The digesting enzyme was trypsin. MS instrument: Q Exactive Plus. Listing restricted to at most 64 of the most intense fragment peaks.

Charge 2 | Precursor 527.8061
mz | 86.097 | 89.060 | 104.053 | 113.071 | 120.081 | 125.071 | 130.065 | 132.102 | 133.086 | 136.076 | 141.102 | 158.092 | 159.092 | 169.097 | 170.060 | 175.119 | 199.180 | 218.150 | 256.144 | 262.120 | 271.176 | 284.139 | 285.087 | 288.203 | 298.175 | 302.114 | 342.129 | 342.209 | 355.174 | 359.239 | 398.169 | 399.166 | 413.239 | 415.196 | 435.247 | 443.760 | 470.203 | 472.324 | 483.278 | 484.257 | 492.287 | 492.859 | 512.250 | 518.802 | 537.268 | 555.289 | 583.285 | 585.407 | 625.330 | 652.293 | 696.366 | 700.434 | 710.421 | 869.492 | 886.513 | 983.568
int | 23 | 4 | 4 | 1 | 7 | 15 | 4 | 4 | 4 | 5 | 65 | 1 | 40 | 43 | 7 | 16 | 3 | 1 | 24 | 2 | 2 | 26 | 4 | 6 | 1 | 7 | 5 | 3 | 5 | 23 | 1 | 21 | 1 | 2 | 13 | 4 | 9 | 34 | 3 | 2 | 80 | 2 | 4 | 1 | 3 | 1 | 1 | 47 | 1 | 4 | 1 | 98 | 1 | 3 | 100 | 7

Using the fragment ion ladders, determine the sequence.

The precursor ion (m/z 527.8061, charge 2+) has a neutral mass of 1053.598 Da.

Reading from the C-terminal end, the y series starts at water plus a proton (19.018):
y1 175.119: +156.101 = R
y2 288.203: +113.084 = L/I
y3 359.239: +71.036 = A
y4 472.324: +113.085 = L/I
y5 585.407: +113.083 = L/I
y6 700.434: +115.027 = D
y7 886.513: +186.079 = W
y8 983.568: +97.055 = P
Between the last y ion and the whole peptide (MH+): 71.04 = A

b series | from N-terminus | start H+ (1.007):
b2 169.097: +168.090 = a gap that could be A + P
b3 355.174: +186.077 = W
b4 470.203: +115.029 = D
b5 583.285: +113.082 = L/I
b6 696.366: +113.081 = L/I
What is left from the last b ion to MH+ less water: 340.23 = residues left unassigned

The match is the peptide APWDLLALR. Its calculated mass is 1053.597 Da. The steps do not tell L from I, so the letters chosen there are not shown by the ladders.

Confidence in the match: almost certain
What each peak is: y7 = 886.513 | y6 = 700.434 | y8++ = 492.287 | a2 = 141.102 | y5 = 585.407 | b2 = 169.097 | imm W = 159.092 | y4 = 472.324 | int(PW) = 284.139 | int(PW-CO) = 256.144 | y3 = 359.239 | imm L/I = 86.097 | int(PWD) = 399.166 | y1 = 175.119 | y7-NH3++ = 435.247 | b4 = 470.203 | int(WD) = 302.114 | y8 = 983.568 | y2 = 288.203 | b3 = 355.174 | int(PWDL) = 512.250 | y7++ = 443.760 | y8-H2O++ = 483.278 | y7-NH3 = 869.492 | int(WDL) = 415.196 | y2-NH3 = 271.176 | b6 = 696.366 | int(DLLA) = 413.239 | b5 = 583.285 | parent-H2O++ = 518.802 | a5 = 555.289 | int(PWDLL) = 625.330 | y1-NH3 = 158.092